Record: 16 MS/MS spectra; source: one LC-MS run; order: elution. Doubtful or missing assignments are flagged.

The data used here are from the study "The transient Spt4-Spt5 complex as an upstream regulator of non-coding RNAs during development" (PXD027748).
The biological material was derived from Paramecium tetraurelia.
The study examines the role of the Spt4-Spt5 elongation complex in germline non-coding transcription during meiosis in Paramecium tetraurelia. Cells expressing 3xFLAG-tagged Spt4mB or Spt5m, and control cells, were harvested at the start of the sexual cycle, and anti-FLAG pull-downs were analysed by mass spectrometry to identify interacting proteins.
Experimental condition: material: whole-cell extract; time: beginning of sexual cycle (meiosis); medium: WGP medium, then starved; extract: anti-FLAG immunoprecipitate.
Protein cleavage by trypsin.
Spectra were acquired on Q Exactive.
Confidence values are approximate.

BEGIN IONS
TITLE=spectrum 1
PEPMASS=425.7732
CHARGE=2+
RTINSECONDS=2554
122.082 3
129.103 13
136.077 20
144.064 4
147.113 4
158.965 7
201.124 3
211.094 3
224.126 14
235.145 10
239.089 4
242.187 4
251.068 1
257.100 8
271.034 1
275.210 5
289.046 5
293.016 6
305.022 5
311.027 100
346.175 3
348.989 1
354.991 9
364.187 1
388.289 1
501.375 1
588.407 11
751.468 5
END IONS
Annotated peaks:
147.113,y_1
275.210,y_2
388.289,y_3
501.375,y_4
588.407,y_5
751.468,y_6
129.103,y_1-H2O
235.145,a_2
346.175,internal-YSL-H2O
364.187,internal-YSL
136.077,imm. Y
Match: VYSLLKK (confidence 98%)

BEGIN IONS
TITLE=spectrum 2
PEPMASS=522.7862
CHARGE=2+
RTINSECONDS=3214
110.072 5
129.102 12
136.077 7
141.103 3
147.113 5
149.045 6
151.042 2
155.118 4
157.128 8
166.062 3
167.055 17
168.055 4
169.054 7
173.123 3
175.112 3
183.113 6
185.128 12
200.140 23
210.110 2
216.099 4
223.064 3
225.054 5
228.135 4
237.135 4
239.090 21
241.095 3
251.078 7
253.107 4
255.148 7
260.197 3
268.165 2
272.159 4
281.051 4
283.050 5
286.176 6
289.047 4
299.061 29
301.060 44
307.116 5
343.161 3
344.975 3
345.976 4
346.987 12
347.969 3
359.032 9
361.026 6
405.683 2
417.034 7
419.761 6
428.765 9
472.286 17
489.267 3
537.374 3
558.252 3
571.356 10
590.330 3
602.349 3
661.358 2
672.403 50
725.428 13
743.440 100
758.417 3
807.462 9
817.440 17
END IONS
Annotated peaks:
147.113,y_1
260.197,y_2
489.267,y_4
602.349,y_5
817.440,y_7
228.135,b_2
129.102,y_1-H2O
200.140,a_2
Match: NISQLNDIK (confidence 55%)

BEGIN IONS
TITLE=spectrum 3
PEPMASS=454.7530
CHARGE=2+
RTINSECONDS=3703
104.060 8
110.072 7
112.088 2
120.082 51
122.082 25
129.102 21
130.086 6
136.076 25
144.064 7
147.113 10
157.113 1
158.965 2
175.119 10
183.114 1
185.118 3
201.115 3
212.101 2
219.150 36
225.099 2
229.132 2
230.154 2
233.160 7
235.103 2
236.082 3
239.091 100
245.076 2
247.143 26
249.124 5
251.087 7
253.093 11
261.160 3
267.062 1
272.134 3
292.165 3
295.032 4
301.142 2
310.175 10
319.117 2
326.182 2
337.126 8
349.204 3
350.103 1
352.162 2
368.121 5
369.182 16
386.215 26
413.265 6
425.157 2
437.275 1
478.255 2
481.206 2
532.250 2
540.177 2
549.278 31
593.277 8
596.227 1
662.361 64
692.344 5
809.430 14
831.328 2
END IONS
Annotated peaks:
175.119,y_1
386.215,y_3
549.278,y_4
662.361,y_5
809.430,y_6
247.143,b_2
272.134,y_2-NH3
532.250,y_4-NH3
229.132,b_2-H2O
219.150,a_2
212.101,internal-PN
261.160,internal-FL
112.088,imm. R-NH3
120.082,imm. F
136.076,imm. Y
Match: VFLYPNR (confidence 90%)

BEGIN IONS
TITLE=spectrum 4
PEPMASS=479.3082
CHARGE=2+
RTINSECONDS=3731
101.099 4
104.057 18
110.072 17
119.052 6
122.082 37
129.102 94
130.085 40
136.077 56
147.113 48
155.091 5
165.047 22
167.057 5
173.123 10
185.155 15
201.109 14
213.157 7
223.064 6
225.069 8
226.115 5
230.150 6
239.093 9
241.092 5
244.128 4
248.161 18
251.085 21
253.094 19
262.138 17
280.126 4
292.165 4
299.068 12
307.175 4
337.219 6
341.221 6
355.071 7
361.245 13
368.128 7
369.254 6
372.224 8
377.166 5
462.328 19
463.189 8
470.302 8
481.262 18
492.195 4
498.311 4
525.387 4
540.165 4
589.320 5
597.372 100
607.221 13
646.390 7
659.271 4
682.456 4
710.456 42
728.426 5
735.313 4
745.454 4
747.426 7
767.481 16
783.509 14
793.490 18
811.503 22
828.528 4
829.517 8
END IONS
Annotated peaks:
147.113,y_1
248.161,y_2
361.245,y_3
745.454,y_6
213.157,b_2
597.372,b_5
710.456,b_6
811.503,b_7
129.102,y_1-H2O
130.085,y_1-NH3
230.150,y_2-H2O
728.426,y_6-NH3
793.490,b_7-H2O
682.456,a_6
783.509,a_7
470.302,p-H2O(2+)
Match: VLRLDLTK (confidence 80%)

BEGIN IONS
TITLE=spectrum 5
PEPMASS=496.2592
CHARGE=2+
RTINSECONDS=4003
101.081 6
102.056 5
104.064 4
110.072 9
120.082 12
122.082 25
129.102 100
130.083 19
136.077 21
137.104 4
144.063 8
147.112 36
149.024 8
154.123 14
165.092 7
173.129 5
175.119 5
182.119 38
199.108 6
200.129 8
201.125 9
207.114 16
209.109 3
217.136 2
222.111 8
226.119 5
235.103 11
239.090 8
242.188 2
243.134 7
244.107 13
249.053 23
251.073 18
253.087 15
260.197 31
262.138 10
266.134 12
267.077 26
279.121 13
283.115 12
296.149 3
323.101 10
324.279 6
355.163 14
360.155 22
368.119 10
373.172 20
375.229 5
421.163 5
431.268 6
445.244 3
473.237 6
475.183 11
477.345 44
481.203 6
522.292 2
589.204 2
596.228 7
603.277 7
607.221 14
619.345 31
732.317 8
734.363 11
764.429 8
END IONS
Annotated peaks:
147.112,y_1
260.197,y_2
375.229,y_3
522.292,y_4
619.345,y_5
734.363,y_6
373.172,b_3
732.317,b_6
129.102,y_1-H2O
242.188,y_2-H2O
355.163,b_3-H2O
102.056,a_1
360.155,internal-DPF
473.237,internal-PFDI
475.183,internal-DPFD
120.082,imm. F
Match: (+42.01)-SKDPFDIK (confidence 95%)

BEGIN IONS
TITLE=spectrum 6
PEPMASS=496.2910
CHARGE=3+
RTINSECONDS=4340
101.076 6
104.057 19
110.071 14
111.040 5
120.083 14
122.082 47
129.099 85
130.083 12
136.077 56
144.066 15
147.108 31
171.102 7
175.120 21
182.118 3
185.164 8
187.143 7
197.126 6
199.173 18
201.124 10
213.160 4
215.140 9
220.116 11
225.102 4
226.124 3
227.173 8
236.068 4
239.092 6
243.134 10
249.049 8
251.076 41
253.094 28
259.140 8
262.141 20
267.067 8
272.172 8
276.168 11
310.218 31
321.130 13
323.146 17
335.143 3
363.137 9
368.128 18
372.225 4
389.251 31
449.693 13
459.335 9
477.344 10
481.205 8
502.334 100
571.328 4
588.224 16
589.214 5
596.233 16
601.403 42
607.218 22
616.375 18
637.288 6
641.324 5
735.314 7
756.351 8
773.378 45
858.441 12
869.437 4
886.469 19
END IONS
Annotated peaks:
175.120,y_1
276.168,y_2
389.251,y_3
502.334,y_4
601.403,y_5
773.378,b_7
886.469,b_8
259.140,y_2-NH3
372.225,y_3-NH3
641.324,b_6-H2O
756.351,b_7-NH3
869.437,b_8-NH3
Match: KQLDSSNLVILTR (confidence 99%)

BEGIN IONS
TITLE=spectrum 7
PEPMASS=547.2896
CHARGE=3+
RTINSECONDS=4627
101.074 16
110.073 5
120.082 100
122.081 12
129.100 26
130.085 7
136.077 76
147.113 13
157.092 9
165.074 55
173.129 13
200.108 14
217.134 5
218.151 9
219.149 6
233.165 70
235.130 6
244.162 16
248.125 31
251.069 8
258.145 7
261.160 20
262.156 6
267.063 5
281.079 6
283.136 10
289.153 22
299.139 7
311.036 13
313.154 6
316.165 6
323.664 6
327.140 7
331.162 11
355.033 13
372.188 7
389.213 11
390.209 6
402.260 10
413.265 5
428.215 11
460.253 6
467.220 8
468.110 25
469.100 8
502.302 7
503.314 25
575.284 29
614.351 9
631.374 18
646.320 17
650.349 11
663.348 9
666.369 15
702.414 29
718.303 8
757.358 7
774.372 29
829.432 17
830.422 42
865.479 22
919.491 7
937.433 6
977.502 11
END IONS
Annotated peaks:
147.113,y_1
218.151,y_2
503.314,y_5
631.374,y_6
702.414,y_7
865.479,y_8
331.162,b_3
428.215,b_4
575.284,b_5
646.320,b_6
323.664,b_6(2+)
774.372,b_7
937.433,b_8
130.085,y_1-NH3
614.351,y_6-NH3
313.154,b_3-H2O
757.358,b_7-NH3
316.165,internal-PFA
120.082,imm. F
136.077,imm. Y
Match: KSDPFAQYAQTIAAK picked at isotope +1 (confidence 90%)

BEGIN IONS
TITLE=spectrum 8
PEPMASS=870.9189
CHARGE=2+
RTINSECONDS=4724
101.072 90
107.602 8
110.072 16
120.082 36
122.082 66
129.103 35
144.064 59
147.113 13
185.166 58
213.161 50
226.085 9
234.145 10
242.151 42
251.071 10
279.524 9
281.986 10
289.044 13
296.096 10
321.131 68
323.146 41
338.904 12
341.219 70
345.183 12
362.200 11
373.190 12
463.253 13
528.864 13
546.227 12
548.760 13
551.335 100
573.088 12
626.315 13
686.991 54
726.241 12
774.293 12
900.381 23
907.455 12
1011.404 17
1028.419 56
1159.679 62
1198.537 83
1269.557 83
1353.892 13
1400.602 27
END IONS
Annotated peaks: nothing assigned
Match: unknown

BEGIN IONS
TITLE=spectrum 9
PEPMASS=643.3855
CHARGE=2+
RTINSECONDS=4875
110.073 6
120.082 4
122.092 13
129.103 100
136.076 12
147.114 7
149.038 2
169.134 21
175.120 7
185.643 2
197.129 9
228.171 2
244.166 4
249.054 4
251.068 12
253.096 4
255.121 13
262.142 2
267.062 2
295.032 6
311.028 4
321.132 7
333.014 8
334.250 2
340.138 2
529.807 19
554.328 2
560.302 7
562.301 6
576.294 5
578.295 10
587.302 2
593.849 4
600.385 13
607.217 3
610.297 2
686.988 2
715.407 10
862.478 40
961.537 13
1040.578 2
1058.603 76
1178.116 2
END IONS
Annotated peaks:
175.120,y_1
600.385,y_5
715.407,y_6
862.478,y_7
961.537,y_8
1058.603,y_9
529.807,y_9(2+)
593.849,y_10(2+)
228.171,b_2
1040.578,y_9-H2O
554.328,b_5-NH3
169.134,internal-PV-CO
197.129,internal-PV
120.082,imm. F
Match: VKPVFDQLIAR (confidence 98%)

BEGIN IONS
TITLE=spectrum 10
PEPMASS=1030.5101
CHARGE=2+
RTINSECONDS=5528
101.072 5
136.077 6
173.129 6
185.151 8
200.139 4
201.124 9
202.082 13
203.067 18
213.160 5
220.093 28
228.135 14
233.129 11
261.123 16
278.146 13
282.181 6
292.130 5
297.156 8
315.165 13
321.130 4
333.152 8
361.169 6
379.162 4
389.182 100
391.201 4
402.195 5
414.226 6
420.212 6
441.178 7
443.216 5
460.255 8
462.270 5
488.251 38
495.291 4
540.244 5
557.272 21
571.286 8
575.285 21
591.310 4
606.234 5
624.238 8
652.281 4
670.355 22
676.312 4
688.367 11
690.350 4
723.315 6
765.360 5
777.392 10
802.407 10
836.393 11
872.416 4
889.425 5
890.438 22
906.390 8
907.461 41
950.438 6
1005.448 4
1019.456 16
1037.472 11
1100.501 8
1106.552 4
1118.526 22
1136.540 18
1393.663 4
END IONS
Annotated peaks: nothing assigned
Match: unidentified

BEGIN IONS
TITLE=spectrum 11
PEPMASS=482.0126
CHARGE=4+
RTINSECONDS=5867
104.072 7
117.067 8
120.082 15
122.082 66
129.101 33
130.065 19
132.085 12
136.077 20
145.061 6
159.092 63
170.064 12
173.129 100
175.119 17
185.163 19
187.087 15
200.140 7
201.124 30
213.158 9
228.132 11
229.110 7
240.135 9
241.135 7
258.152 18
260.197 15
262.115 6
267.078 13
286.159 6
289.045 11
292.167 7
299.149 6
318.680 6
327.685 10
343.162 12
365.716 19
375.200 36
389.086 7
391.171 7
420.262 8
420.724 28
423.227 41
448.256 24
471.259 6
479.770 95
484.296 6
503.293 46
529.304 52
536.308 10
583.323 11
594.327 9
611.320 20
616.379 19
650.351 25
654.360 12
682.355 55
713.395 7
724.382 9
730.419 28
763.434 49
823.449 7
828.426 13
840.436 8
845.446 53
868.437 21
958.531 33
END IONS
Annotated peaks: nothing assigned
Match: no reliable match

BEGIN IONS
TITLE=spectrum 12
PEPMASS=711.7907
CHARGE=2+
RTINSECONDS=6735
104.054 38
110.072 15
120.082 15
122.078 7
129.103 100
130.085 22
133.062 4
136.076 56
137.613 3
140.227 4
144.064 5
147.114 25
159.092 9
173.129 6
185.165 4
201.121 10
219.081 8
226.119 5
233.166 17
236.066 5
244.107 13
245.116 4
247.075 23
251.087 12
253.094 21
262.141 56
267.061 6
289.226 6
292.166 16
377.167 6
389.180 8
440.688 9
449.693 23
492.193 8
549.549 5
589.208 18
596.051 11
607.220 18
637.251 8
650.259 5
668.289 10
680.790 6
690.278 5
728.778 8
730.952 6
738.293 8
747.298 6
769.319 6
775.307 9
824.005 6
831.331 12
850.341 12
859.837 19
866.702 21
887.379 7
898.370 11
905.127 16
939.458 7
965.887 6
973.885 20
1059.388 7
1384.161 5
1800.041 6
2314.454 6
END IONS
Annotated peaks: nothing assigned
Match: no confident match

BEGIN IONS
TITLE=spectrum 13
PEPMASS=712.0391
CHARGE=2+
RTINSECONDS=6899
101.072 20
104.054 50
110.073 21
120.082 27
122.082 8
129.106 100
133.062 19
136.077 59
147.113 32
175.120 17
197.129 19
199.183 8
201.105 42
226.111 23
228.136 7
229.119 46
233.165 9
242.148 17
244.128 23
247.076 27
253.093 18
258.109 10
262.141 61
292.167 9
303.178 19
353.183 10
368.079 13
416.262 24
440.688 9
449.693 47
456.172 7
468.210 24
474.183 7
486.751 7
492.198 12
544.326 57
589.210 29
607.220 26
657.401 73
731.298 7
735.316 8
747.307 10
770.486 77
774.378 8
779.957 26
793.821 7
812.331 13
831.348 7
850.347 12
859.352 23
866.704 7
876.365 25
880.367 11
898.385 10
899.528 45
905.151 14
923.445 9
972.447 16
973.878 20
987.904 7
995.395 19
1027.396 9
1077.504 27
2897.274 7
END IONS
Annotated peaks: nothing assigned
Match: unknown

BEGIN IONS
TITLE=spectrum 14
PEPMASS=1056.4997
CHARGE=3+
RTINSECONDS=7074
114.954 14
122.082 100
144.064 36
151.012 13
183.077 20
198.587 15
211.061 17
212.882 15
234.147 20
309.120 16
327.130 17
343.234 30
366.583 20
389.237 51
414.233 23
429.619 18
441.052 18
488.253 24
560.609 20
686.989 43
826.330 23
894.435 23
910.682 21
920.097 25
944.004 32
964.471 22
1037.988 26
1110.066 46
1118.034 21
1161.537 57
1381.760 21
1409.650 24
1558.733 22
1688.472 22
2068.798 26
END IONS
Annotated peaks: nothing assigned
Match: unassigned

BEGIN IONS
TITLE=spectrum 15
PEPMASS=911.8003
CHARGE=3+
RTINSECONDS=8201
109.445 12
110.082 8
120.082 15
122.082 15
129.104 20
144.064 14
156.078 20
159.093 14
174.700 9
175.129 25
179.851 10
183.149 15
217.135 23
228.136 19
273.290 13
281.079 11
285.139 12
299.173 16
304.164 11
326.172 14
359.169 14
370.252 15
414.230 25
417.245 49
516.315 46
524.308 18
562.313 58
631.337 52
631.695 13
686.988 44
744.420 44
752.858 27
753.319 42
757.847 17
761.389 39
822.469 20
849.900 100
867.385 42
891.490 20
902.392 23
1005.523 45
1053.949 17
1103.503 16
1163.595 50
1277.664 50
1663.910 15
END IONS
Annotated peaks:
304.164,y_2
417.245,y_3
516.315,y_4
631.337,y_5
744.420,y_6
891.490,y_7
1005.523,y_8
1163.595,y_10
1277.664,y_11
761.389,y_13(2+)
299.173,b_4
228.136,internal-GLG
359.169,internal-PFN
120.082,imm. F
Match: AGLGQSTVVGIGGDPFNGTNFIDVLER (confidence 90%)

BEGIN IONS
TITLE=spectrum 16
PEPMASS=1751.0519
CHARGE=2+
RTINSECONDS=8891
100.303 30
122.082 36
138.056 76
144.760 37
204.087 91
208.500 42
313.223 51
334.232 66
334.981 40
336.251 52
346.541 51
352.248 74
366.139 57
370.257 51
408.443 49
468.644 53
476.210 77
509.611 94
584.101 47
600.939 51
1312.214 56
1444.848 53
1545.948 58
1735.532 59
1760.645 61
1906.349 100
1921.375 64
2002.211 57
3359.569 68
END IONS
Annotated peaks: nothing assigned
Match: none found